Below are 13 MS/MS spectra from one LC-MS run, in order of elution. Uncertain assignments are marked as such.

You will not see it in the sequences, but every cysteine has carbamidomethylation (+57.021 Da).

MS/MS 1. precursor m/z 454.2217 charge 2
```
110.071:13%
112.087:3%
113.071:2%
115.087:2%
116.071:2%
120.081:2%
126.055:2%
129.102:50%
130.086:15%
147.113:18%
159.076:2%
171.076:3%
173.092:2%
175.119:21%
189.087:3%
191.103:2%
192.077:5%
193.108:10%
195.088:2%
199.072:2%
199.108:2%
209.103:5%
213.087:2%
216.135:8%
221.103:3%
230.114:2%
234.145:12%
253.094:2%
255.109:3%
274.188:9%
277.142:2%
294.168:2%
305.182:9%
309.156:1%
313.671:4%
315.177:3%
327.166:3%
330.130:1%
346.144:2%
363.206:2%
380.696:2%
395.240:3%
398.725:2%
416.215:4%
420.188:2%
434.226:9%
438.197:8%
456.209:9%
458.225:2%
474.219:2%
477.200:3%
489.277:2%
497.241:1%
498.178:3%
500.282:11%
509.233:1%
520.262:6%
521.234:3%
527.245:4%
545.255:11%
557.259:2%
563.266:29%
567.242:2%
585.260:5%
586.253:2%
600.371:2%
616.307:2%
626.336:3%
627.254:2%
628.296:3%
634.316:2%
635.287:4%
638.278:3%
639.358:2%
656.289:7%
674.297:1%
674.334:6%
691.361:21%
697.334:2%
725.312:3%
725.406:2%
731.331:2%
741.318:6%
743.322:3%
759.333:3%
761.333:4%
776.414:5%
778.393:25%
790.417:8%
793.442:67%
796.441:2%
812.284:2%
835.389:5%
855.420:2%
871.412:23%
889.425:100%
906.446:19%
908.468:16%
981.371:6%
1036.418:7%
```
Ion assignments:
* 147.11 = y1 +K
* 234.15 = y2 +S
* 305.18 = y3 +A
* 434.23 = y4 +E
* 563.27 = y5 +E
* 691.36 = y6 +K
* 778.39 = y7 +S
* 474.22 = b4
* 674.30 = b6 +EA
* 761.33 = b7 +S
* 129.10 = y1-H2O
* 130.09 = y1-NH3
* 216.14 = y2-H2O
* 416.22 = y4-H2O
* 209.10 = y4-NH3^2
* 545.26 = y5-H2O
* 674.33 = y6-NH3
* 380.70 = y7-H2O^2
* 199.07 = b2-H2O
* 327.17 = b3-H2O
* 456.21 = b4-H2O
* 656.29 = b6-H2O
* 743.32 = b7-H2O
* 189.09 = a2
* 330.13 = internal EEA
* 458.23 = internal KEEA
First choice: ESKEEASK (99%)

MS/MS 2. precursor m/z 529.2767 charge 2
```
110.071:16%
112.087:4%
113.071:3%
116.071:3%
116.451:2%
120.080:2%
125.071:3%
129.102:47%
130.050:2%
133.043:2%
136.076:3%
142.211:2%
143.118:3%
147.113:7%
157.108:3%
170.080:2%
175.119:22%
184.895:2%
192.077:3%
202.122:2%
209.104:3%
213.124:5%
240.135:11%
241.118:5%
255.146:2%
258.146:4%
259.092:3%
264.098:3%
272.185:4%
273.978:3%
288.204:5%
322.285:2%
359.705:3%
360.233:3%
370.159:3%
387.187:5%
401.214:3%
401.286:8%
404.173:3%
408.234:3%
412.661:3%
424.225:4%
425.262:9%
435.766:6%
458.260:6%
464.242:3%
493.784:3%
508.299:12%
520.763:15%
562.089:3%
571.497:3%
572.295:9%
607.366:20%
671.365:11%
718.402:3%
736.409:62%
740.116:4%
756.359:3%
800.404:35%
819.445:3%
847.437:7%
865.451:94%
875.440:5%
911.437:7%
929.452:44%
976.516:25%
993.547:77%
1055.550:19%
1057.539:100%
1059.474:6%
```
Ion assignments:
* 175.12 = y1 +R
* 288.20 = y2 +I
* 425.26 = y3 +H
* 572.30 = y4 +M[Oxidation]
* 671.37 = y5 +V
* 800.40 = y6 +E
* 929.45 = y7 +E
* 258.15 = b2 +KE
* 387.19 = b3 +E
* 157.11 = y1-H2O
* 408.23 = y3-NH3
* 508.30 = y4-CH4SO
* 607.37 = y5-CH4SO
* 736.41 = y6-CH4SO
* 865.45 = y7-CH4SO
* 911.44 = y7-H2O
* 240.14 = b2-H2O
* 241.12 = b2-NH3
* 370.16 = b3-NH3
* 520.76 = prec-NH3^2
* 1057.54 = prec
* 110.07 = immonium H
* 112.09 = immonium R-NH3
First choice: KEEVM[Oxidation]HIR (99%)

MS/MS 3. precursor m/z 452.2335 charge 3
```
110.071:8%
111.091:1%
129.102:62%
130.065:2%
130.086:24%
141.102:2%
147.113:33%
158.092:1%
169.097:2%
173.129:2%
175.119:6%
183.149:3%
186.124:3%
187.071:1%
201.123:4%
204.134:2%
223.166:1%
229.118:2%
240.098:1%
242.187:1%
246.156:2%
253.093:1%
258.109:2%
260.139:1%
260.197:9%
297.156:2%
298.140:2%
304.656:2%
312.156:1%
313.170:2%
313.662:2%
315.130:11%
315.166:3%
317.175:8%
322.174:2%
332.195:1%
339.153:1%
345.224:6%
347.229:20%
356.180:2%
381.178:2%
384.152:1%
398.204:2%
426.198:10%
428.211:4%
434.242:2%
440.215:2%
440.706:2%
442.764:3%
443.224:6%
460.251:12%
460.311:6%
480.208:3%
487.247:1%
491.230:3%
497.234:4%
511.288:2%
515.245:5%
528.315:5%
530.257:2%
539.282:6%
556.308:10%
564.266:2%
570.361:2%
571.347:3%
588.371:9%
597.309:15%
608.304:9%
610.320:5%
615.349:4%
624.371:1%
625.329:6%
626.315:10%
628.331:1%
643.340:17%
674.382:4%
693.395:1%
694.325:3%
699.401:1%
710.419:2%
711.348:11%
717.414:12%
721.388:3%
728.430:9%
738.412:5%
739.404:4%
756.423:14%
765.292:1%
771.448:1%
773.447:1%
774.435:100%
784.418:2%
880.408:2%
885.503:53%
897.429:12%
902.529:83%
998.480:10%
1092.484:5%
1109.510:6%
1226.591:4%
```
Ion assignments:
* 175.12 = y1 +R
* 246.16 = y2 +A
* 345.22 = y3 +V
* 460.25 = y4 +D
* 597.31 = y5 +H
* 711.35 = y6 +N
* 356.18 = y6^2
* 897.43 = y7 +W
* 998.48 = y8 +T
* 564.27 = y9^2 +E
* 1226.59 = y10 +V
* 158.09 = y1-NH3
* 443.22 = y4-NH3
* 694.33 = y6-NH3
* 880.41 = y7-NH3
* 440.22 = y7-H2O^2
* 440.71 = y7-NH3^2
* 491.23 = y8-NH3^2
* 1109.51 = y9-H2O
* 110.07 = immonium H
First choice: KVETWNHDVAR (99%)

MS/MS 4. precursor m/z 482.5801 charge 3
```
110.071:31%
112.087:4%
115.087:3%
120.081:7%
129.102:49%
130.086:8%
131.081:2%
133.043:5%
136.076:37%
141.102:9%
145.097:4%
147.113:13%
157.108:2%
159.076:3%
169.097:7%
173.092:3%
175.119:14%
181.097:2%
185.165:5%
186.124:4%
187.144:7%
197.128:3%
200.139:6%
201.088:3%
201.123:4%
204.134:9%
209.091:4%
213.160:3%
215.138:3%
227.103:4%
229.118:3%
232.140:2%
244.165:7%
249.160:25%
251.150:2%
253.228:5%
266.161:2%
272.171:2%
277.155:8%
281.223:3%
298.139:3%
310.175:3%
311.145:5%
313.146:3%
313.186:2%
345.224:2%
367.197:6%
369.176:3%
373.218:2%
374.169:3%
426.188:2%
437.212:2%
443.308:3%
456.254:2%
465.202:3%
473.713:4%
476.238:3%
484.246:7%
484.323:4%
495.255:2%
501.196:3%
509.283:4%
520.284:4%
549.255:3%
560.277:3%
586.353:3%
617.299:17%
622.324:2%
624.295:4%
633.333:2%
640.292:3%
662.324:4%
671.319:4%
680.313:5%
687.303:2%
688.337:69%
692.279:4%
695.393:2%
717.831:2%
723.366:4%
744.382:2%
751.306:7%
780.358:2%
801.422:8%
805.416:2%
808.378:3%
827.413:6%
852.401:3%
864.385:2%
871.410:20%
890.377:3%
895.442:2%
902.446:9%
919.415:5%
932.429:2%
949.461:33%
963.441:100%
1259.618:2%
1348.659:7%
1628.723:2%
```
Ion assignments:
* 147.11 = y1 +K
* 310.18 = y2 +Y
* 495.26 = y4 +AN
* 624.30 = y5 +E
* 852.40 = y7 +EV
* 949.46 = y8 +P
* 1348.66 = y12
* 169.10 = b2 +PA
* 298.14 = b3 +E
* 369.18 = b4 +A
* 723.37 = b7 +KPE
* 476.24 = b9^2 +VE
* 129.10 = y1-H2O
* 130.09 = y1-NH3
* 932.43 = y8-NH3
* 1259.62 = y11-H2O
* 805.42 = b8-NH3
* 141.10 = a2
* 136.08 = immonium Y
First choice: PAEAKPEVEANYK (99%)

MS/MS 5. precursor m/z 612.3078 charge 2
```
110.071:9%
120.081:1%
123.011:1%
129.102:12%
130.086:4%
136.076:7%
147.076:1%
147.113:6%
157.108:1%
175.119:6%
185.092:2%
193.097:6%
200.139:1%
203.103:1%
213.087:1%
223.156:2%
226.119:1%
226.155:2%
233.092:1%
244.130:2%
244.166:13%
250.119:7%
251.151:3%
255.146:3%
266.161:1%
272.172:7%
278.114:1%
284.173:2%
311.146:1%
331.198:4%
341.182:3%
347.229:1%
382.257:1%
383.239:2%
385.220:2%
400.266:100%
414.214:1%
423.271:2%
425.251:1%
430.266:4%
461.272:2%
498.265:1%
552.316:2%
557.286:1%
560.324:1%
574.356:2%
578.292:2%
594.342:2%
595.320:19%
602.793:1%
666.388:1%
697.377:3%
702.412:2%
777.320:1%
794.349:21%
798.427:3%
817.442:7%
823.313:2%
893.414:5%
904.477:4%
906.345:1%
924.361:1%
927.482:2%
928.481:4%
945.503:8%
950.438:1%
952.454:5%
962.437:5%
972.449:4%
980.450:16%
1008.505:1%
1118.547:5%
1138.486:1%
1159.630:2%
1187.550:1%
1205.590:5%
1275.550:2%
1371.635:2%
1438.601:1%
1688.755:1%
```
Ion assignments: nothing assigned
First choice: no confident match

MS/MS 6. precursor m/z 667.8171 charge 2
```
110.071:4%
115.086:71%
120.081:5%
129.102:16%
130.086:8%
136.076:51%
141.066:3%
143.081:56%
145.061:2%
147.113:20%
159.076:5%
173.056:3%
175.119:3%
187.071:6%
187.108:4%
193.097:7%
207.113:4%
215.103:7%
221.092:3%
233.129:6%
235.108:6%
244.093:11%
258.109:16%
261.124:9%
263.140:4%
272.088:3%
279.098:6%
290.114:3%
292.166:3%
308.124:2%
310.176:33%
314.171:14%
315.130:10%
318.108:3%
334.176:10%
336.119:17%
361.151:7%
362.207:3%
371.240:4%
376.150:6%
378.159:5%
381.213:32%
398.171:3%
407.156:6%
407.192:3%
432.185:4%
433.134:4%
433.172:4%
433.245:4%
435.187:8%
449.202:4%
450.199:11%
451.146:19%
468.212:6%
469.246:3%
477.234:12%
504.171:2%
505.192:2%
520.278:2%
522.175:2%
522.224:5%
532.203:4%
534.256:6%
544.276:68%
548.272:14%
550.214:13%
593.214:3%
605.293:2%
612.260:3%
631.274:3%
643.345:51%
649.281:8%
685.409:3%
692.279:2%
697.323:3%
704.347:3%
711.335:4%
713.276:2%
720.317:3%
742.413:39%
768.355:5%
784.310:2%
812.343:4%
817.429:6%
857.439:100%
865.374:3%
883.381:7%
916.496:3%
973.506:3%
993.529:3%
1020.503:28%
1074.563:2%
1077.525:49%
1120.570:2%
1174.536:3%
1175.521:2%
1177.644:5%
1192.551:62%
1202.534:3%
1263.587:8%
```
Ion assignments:
* 147.11 = y1 +K
* 310.18 = y2 +Y
* 381.21 = y3 +A
* 544.28 = y4 +Y
* 643.35 = y5 +V
* 742.41 = y6 +V
* 857.44 = y7 +D
* 1020.50 = y8 +Y
* 1077.53 = y9 +G
* 1192.55 = y10 +D
* 1263.59 = y11 +A
* 143.08 = b2 +AA
* 258.11 = b3 +D
* 315.13 = b4 +G
* 593.21 = b6 +YD
* 129.10 = y1-H2O
* 130.09 = y1-NH3
* 292.17 = y2-H2O
* 1174.54 = y10-H2O
* 1175.52 = y10-NH3
* 115.09 = a2
* 145.06 = internal DG-CO
* 159.08 = internal AD-CO
* 173.06 = internal DG
* 187.07 = internal AD
* 187.11 = internal DV-CO
* 193.10 = internal GY-CO
* 207.11 = internal YA-CO
* 215.10 = internal DV
* 221.09 = internal GY
* 235.11 = internal YA
* 244.09 = internal ADG
* 263.14 = internal VY
* 279.10 = internal YD
* 314.17 = internal DVV
* 334.18 = internal VYA
* 336.12 = internal DGY
* 362.21 = internal VVY
* 398.17 = internal YAY
* 407.16 = internal ADGY
* 433.25 = internal VVYA
* 435.19 = internal GYDV
* 451.15 = internal DGYD
* 477.23 = internal YDVV
* 136.08 = immonium Y
First choice: AADGYDVVYAYK (99%)

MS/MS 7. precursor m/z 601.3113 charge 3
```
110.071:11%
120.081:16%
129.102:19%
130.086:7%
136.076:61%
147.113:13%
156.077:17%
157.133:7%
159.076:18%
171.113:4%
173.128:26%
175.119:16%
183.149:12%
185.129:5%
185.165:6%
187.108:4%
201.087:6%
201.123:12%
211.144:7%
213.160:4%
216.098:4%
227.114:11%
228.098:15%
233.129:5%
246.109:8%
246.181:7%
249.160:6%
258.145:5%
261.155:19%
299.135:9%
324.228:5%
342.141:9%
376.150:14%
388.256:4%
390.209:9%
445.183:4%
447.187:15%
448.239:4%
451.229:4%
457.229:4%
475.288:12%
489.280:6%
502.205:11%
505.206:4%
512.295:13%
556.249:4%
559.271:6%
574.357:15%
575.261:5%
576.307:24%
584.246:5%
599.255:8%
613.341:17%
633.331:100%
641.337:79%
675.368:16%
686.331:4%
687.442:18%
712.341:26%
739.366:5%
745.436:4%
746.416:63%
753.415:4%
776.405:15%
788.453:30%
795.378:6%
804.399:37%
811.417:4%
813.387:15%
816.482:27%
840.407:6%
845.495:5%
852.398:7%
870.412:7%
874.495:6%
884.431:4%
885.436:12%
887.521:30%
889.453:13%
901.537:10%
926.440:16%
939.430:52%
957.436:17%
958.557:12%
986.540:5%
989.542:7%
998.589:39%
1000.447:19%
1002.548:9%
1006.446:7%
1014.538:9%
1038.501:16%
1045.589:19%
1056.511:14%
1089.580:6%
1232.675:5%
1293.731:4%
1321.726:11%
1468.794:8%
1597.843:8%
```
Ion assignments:
* 175.12 = y1 +R
* 390.21 = y3 +SQ
* 489.28 = y4 +V
* 576.31 = y5 +S
* 633.33 = y6 +G
* 746.42 = y7 +L
* 989.54 = y10 +GSV
* 445.18 = b4
* 502.21 = b5 +G
* 599.26 = b6 +P
* 712.34 = b7 +I
* 813.39 = b8 +T
* 870.41 = b9 +G
* 957.44 = b10 +S
* 1056.51 = b11 +V
* 795.38 = b8-H2O
* 852.40 = b9-H2O
* 939.43 = b10-H2O
* 1038.50 = b11-H2O
* 228.10 = internal TGS-H2O
* 246.11 = internal TGS
* 258.15 = internal LGS
* 110.07 = immonium H
* 136.08 = immonium Y
First choice: SHGYGPITGSVLGSVSQR (99%)

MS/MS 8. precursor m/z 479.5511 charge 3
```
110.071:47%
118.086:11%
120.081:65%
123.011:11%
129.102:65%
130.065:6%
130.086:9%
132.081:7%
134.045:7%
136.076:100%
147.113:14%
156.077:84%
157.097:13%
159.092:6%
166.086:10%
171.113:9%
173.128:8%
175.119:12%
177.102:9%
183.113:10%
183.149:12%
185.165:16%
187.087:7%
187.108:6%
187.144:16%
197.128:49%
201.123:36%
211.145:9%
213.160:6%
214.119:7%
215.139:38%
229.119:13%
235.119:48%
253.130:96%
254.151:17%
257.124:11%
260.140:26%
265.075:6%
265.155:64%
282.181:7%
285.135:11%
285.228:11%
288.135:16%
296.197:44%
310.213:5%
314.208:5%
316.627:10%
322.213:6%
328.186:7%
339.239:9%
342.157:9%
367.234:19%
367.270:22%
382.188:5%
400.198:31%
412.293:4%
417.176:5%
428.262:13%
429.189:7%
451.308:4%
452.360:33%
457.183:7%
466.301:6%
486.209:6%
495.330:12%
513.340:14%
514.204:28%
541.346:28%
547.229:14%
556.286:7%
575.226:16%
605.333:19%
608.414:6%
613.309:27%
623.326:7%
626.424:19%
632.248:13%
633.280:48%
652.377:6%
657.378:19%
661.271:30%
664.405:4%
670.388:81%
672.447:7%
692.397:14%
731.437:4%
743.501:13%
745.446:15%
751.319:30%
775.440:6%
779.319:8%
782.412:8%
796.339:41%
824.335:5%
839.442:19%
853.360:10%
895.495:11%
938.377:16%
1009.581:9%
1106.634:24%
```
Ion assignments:
* 156.08 = y1 +H
* 253.13 = y2 +P
* 400.20 = y3 +F
* 556.29 = y5 +GV
* 613.31 = y6 +G
* 457.18 = b4
* 514.20 = b5 +G
* 661.27 = b6 +F
* 824.34 = b7 +Y
* 938.38 = b9 +GG
* 235.12 = y2-H2O
* 382.19 = y3-H2O
* 429.19 = a4
* 486.21 = a5
* 633.28 = a6
* 796.34 = a7
* 214.12 = internal GGV
* 342.16 = internal FHG
* 110.07 = immonium H
* 120.08 = immonium F
* 136.08 = immonium Y
First choice: GDFHGFYGGVFPH (99%)

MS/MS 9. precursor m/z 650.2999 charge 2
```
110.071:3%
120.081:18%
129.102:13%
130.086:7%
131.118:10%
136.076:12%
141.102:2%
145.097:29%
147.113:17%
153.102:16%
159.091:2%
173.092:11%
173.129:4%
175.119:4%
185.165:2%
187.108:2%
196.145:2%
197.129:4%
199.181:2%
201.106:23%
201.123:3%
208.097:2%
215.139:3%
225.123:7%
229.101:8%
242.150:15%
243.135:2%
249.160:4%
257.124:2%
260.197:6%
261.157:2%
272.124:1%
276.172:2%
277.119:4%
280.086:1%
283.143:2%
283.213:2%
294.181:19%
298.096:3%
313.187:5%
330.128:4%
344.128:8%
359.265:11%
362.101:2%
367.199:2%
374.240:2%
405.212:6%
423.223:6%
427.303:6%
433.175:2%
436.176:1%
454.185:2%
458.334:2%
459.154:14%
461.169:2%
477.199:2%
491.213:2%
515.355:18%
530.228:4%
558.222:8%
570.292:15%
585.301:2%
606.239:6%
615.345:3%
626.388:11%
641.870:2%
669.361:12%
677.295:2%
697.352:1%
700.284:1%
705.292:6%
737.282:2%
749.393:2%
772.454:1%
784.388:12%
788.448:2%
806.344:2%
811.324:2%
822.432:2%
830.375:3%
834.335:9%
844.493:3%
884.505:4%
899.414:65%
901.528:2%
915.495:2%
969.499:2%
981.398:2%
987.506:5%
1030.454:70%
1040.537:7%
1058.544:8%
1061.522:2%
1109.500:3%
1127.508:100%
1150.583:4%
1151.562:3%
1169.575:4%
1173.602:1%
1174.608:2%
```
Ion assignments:
* 147.11 = y1 +K
* 294.18 = y2 +F
* 423.22 = y3 +E
* 570.29 = y4 +F
* 669.36 = y5 +V
* 784.39 = y6 +D
* 899.41 = y7 +D
* 1030.45 = y8 +M
* 1127.51 = y9 +P
* 173.09 = b2 +TA
* 129.10 = y1-H2O
* 130.09 = y1-NH3
* 276.17 = y2-H2O
* 405.21 = y3-H2O
* 1109.50 = y9-H2O
* 145.10 = a2
* 242.15 = a3
* 201.11 = internal PM-CO
* 229.10 = internal PM
* 277.12 = internal FE
* 330.13 = internal DDV
* 344.13 = internal PMD
* 362.10 = internal MDD
* 459.15 = internal PMDD
* 461.17 = internal MDDV
* 477.20 = internal DDVF
* 491.21 = internal DVFE
* 558.22 = internal PMDDV
* 705.29 = internal PMDDVF
* 120.08 = immonium F
First choice: TAPMDDVFEFK (99%)

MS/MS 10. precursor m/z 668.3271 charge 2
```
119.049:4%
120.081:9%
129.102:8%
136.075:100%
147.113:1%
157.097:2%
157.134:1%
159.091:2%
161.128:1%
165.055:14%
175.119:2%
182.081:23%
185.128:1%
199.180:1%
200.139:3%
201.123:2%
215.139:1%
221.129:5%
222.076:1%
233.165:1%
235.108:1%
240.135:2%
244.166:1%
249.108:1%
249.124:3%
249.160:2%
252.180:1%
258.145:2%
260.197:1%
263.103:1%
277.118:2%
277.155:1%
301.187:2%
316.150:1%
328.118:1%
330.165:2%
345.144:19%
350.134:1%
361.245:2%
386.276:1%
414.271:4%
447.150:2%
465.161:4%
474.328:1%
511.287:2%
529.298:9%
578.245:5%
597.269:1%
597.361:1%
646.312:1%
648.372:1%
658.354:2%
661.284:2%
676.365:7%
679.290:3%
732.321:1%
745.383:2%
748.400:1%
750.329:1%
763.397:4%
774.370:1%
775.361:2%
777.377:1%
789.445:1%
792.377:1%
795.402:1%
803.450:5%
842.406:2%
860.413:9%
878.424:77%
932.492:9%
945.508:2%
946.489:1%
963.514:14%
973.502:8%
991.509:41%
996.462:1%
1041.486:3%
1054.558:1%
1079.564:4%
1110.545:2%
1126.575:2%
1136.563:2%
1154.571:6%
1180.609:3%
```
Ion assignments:
* 182.08 = y1 +Y
* 345.14 = y2 +Y
* 200.14 = b2 +KA
* 301.19 = b3 +T
* 414.27 = b4 +I
* 529.30 = b5 +D
* 676.37 = b6 +F
* 763.40 = b7 +S
* 878.42 = b8 +D
* 991.51 = b9 +I
* 1154.57 = b10 +Y
* 511.29 = b5-H2O
* 658.35 = b6-H2O
* 745.38 = b7-H2O
* 860.41 = b8-H2O
* 973.50 = b9-H2O
* 1136.56 = b10-H2O
* 386.28 = a4
* 648.37 = a6
* 963.51 = a9
* 1126.58 = a10
* 215.14 = internal TI
* 235.11 = internal FS
* 249.16 = internal IY-CO
* 263.10 = internal DF
* 277.16 = internal IY
* 316.15 = internal SDI
* 330.17 = internal TID
* 350.13 = internal DFS
* 465.16 = internal DFSD
* 120.08 = immonium F
* 136.08 = immonium Y
First choice: KATIDFSDIYY (99%)

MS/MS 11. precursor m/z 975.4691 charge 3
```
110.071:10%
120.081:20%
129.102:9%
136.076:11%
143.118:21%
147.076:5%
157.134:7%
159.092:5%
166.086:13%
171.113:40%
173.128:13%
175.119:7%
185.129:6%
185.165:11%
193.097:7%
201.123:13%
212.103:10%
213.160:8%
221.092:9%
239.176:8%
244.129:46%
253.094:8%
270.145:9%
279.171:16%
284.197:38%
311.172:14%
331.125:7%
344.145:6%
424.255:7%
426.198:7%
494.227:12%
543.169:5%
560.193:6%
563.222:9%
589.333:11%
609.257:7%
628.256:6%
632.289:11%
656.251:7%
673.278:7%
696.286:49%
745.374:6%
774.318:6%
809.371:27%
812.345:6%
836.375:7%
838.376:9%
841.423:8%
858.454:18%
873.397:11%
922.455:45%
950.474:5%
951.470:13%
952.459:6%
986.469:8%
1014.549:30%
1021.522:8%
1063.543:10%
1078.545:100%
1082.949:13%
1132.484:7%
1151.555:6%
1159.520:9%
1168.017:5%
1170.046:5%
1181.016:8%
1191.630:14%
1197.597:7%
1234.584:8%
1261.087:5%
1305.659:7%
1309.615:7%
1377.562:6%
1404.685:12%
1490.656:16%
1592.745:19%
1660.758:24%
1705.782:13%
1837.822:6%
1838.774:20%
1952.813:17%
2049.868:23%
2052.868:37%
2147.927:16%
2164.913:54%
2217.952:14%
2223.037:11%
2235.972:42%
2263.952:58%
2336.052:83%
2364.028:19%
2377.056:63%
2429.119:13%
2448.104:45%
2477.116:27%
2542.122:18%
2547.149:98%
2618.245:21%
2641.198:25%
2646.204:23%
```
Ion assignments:
* 166.09 = y1 +F
* 279.17 = y2 +L
* 589.33 = y5 +PNV
* 841.42 = y7 +HD
* 1151.56 = y9 +FY
* 1837.82 = y16
* 2542.12 = y22
* 2641.20 = y23 +V
* 171.11 = b2 +VA
* 284.20 = b3 +I
* 1660.76 = b16
* 2336.05 = b21
* 2547.15 = b23 +PN
* 2646.20 = b24 +V
* 986.47 = y8-H2O
* 494.23 = y8-NH3^2
* 1159.52 = b21-H2O^2
* 143.12 = a2
* 311.17 = internal PNV
* 331.13 = internal GDGT
* 424.26 = internal PNVL
* 426.20 = internal DPNV
* 563.22 = internal FYHD
* 110.07 = immonium H
* 120.08 = immonium F
* 136.08 = immonium Y
First choice: VAIVDTDVHHGDGTQDIFYHDPNVLF (90%)

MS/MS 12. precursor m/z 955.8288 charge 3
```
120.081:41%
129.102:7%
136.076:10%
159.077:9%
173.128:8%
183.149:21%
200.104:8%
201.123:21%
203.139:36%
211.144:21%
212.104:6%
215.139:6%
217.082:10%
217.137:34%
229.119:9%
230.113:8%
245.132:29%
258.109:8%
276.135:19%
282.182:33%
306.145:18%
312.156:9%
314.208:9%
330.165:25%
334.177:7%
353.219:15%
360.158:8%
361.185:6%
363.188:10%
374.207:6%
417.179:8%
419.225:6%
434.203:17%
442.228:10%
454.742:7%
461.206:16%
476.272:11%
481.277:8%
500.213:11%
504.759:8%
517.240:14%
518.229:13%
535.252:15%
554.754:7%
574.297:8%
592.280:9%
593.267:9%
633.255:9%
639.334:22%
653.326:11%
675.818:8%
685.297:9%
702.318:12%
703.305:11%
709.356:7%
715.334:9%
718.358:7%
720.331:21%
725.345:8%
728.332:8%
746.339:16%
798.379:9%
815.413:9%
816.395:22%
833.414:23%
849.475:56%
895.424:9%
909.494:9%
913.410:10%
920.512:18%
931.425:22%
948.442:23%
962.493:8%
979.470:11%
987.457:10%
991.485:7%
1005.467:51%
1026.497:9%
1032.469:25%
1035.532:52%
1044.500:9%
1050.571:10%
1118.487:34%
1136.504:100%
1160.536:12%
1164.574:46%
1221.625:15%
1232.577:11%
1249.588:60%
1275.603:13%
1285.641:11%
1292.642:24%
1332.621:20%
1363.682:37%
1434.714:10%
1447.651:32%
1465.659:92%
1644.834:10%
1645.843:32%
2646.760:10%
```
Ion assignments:
* 363.19 = y3 +TDK
* 476.27 = y4 +L
* 639.33 = y5 +Y
* 849.48 = y7 +PI
* 920.51 = y8 +A
* 1035.53 = y9 +D
* 1164.57 = y10 +E
* 1292.64 = y11 +Q
* 1363.68 = y12 +A
* 1434.71 = y13 +A
* 1644.83 = y15 +PL
* 709.36 = b7
* 895.42 = b9 +DA
* 1221.63 = b13
* 129.10 = y1-H2O
* 1275.60 = y11-NH3
* 592.28 = b6-H2O
* 593.27 = b6-NH3
* 991.49 = b10-NH3
* 282.18 = internal APL
* 312.16 = internal LTD-H2O
* 330.17 = internal LTD
* 353.22 = internal AAPL
* 374.21 = internal PIY
* 442.23 = internal NLVD
* 481.28 = internal PLAAQ
* 653.33 = internal PNNLVD
* 136.08 = immonium Y
First choice: GNPNNLVDALAAAPLAAQEDAPIYLTDK (90%)

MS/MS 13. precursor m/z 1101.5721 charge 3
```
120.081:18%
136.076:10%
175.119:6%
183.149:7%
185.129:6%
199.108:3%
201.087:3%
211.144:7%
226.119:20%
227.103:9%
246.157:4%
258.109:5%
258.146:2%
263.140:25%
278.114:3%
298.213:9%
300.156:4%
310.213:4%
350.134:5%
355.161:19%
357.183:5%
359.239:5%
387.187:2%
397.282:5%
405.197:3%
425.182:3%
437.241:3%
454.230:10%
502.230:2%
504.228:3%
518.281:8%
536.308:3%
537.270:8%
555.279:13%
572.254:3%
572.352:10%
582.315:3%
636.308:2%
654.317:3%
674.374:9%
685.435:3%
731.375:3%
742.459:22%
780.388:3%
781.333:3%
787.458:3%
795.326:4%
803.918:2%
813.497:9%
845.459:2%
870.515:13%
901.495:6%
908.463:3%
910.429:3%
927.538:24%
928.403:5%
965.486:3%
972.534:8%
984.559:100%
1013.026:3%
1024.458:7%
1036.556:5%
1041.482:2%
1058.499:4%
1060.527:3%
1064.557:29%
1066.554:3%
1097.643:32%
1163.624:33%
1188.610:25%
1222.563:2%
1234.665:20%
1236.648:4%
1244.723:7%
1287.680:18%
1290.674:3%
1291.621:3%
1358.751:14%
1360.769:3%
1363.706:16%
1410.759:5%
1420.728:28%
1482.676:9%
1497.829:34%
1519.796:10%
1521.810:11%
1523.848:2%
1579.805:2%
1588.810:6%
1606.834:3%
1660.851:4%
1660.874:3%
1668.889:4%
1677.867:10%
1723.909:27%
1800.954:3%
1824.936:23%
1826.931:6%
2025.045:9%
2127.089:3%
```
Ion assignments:
* 405.20 = y3 +EEK
* 518.28 = y4 +I
* 674.37 = y6 +GV
* 787.46 = y7 +L
* 901.50 = y8 +N
* 972.53 = y9 +A
* 1188.61 = y11 +SE
* 1287.68 = y12 +V
* 1497.83 = y14 +PI
* 1723.91 = y16 +PE
* 350.13 = b3 +GEY
* 1579.81 = b15
* 258.15 = y2-H2O
* 387.19 = y3-H2O
* 502.23 = b5-H2O
* 310.21 = internal PIV
* 437.24 = internal IPEP
* 536.31 = internal PEPIV
* 120.08 = immonium F
* 136.08 = immonium Y
First choice: GEYIGTNLSDVLFGIPEPIVSEANLGVIEEK (90%)

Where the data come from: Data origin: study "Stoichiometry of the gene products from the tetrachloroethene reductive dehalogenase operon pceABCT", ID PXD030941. The peptides come from proteins digested with trypsin. Acquisition instrument: Orbitrap Exploris 480.